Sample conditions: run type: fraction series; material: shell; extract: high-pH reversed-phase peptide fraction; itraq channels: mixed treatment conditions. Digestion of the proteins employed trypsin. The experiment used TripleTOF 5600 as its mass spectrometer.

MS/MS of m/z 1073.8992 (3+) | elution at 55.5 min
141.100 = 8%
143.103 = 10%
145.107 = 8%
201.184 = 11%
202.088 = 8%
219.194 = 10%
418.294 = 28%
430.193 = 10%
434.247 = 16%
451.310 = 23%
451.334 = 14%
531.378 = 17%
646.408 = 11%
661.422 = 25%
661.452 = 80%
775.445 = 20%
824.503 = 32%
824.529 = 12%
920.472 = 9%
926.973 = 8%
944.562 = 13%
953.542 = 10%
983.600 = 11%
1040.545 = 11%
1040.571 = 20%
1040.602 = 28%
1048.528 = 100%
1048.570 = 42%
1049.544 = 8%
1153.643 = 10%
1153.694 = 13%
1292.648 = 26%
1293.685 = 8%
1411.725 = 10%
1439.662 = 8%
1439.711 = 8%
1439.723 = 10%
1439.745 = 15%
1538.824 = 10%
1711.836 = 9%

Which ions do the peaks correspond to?
- 418.294: b1
- 430.193: int(LNSD)
- 451.310: y1
- 531.378: b2
- 646.408: b3
- 661.452: y3
- 775.445: b4
- 824.529: y4
- 953.542: y5
- 1040.602: y6
- 1048.528: b7
- 1153.694: y7
- 1292.648: b9
- 1411.725: a10
- 1439.745: b10
- 1538.824: b11

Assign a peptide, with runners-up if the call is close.
(+304.21)-LIDESGEPFFVLNSDVISEYPLK(+304.21) [high]

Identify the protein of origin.
mannose-1-phosphate guanylyltransferase (Ahy_A07g032032, A0A444YCY5), residues 97 to 119.